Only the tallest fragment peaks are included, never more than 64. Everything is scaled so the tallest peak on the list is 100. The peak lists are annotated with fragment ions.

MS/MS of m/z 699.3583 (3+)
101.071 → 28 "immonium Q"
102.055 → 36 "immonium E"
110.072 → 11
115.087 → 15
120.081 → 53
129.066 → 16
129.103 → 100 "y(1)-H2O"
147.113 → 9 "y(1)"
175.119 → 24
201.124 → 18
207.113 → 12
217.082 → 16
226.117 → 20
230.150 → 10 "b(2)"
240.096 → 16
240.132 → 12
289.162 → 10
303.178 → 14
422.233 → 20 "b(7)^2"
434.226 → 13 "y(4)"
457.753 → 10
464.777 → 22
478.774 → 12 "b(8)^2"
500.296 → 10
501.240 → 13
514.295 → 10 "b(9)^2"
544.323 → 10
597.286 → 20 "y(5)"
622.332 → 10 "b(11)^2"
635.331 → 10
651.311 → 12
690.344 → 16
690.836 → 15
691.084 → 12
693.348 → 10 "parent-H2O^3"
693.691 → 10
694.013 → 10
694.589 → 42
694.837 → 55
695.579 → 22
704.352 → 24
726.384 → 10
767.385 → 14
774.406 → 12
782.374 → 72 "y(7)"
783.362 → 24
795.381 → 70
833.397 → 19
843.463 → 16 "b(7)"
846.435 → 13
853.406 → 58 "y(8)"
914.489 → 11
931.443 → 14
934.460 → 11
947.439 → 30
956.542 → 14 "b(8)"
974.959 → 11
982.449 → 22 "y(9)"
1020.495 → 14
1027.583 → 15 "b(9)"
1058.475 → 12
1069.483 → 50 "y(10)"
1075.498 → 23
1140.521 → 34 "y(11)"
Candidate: TKEKLQDIASEAGQYSAEK
Conf.: very high, 99%
Other possibilities: nothing close
PTMs: none
Formula: C89H146N24O34
Calculated mass: 2095.0433 Da
Share of listed intensity explained: 41%
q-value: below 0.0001
Measured neutral mass: 2095.053 Da

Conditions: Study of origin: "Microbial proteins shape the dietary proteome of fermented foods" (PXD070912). Recorded for this sample: material: tempeh; extract: SDS lysate, S-Trap tryptic peptides. The enzyme used for digestion was trypsin. Precursors were fragmented using HCD; instrument: Orbitrap Exploris 480.